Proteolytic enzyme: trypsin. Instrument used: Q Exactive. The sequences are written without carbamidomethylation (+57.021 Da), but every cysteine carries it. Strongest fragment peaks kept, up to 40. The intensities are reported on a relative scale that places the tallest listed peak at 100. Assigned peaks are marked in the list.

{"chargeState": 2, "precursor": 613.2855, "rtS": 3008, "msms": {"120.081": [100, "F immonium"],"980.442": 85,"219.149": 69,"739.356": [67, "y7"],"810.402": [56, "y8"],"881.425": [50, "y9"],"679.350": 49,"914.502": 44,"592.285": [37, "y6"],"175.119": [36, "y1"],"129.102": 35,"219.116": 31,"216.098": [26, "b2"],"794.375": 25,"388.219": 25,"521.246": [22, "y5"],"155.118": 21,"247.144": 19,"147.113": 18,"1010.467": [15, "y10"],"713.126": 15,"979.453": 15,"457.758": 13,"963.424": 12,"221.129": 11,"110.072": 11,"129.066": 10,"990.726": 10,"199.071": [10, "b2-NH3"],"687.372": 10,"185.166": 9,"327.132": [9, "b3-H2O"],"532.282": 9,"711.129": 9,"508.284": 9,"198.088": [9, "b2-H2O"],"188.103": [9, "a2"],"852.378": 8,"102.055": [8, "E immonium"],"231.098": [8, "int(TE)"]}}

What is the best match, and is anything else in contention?
  NTEAAFAASMGR, probability 99%

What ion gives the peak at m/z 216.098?
You are looking at b2 at m/z 216.098, which corresponds to the first 2 residues (NT), charge 1+.

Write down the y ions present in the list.
y1, y5, y6, y7, y8, y9 and y10.

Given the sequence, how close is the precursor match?
The theoretical value, m/z 613.2851, yields a relative error of +0.6 ppm.

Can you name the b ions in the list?
b2.